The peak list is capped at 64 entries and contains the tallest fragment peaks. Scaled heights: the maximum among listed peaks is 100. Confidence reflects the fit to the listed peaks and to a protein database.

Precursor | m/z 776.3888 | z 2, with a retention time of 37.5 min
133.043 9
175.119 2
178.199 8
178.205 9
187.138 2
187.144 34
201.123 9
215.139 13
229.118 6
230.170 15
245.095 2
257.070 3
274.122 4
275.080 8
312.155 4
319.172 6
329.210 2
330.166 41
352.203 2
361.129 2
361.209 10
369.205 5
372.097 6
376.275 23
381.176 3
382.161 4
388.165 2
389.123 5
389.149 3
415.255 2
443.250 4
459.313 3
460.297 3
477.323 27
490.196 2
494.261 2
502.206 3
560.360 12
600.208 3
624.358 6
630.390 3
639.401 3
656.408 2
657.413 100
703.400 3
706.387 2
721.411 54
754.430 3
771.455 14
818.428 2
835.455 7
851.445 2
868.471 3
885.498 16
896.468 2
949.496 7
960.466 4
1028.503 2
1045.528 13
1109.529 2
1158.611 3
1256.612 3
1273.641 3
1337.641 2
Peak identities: Imm-C(cam) (133.043) | a2+ (187.144) | ID-CO internal (201.123) | b2+ (215.139) | ID internal (229.118) | cleaved tag (230.170) | PM(ox) internal (245.095) | LC(cam) internal (274.122) | C(cam)N internal (275.080) | b3-H2O+ (312.155) | b3+ (330.166) | y1+ (376.275) | LC(cam)N internal (388.165) | C(cam)NN internal (389.123) | DLC(cam) internal (389.149) | a4+ (415.255) | b4+ (443.250) | y2-H2O+ (459.313) | y2-NH3+ (460.297) | y2+ (477.323) | LC(cam)NN internal (502.206) | y3-CH4SO+ (560.360) | y3+ (624.358) | y4-CH4SO+ (657.413) | y4-H2O+ (703.400) | y4+ (721.411) | y5-CH4SO+ (771.455) | y5-NH3+ (818.428) | y5+ (835.455) | y6-CH4SO+ (885.498) | y6+ (949.496) | y7-CH4SO+ (1045.528) | y7+ (1109.529) | y8-CH4SO+ (1158.611) | y9-CH4SO+ (1273.641) | y9+ (1337.641)
Proposed sequence: TIDLC(cam)NNPM(ox)TK(tmt)
Assignment confidence: 99%
Other candidates: nothing close
Mods: carbamidomethylation on C5, oxidation on M9 and a TMT 6/10/11-plex tag on K11
Molecular formula: C61[13C]4H111N16[15N]O22S2
Monoisotopic mass: 1550.7636 Da
Error: -0.3 ppm
Matched intensity: 82%
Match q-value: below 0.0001
Protein: UDP-glucose:glycoprotein glucosyltransferase 1 (Uggt1, Q6P5E4)
Position in protein: 1489-1499
Organism: Mus musculus
Neutral mass: 1550.763 Da
Order not fixed by the main ion series: T1-I2

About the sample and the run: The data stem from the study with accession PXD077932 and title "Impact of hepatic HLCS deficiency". Species of origin: Mus musculus. The sample: run type: fraction series; material: liver; genotype: Hlcs floxed; time: 24 h fasted; tmt mix: eGFP-injected control and iCre-injected Hlcs liver knockout; fraction: 23. Digestion: trypsin. Instrument: Orbitrap Fusion Lumos (fragmentation by HCD).